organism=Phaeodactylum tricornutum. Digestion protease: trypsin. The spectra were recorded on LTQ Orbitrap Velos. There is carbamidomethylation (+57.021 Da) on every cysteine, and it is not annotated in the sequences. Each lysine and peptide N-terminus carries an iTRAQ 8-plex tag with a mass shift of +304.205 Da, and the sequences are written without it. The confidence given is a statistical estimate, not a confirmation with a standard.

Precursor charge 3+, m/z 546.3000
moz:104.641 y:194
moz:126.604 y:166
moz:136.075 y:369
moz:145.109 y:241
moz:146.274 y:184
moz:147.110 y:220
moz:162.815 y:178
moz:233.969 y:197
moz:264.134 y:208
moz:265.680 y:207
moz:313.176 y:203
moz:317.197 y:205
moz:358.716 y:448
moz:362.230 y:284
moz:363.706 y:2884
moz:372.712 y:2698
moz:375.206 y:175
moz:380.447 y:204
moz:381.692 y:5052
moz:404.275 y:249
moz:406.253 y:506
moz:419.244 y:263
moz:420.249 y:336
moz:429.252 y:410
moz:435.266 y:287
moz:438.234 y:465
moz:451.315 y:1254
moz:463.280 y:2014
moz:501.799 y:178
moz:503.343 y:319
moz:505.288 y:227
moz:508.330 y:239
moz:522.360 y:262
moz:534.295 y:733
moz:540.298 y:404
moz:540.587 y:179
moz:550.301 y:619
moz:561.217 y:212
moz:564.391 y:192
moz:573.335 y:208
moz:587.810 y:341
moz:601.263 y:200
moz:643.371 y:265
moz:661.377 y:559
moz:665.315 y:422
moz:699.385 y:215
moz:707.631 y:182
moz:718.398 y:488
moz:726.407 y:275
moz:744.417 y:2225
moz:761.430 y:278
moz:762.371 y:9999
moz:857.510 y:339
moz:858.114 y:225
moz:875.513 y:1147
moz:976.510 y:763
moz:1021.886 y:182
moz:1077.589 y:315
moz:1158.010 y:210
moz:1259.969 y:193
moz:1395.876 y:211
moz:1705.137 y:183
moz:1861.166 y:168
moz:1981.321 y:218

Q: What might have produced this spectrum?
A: GTPTTLPDDFLR
Posterior probability: 0.99
Alternatives: -

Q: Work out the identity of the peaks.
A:
m/z 762.371: y6
m/z 381.692: y6^2
m/z 744.417: b5-H2O
m/z 463.280: b2
m/z 875.513: b6
m/z 976.510: y8
m/z 550.301: y4
m/z 661.377: b4
m/z 438.234: y7^2
m/z 665.315: y5
m/z 540.298: precursor-H2O^3
m/z 587.810: y10^2
m/z 857.510: b6-H2O
m/z 435.266: y3
m/z 362.230: b1
m/z 643.371: b4-H2O

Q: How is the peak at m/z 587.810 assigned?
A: The peak at m/z 587.810 is y10^2: the last 10 residues (PTTLPDDFLR), charge 2+.

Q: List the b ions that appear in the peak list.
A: b1, b2, b4 and b6.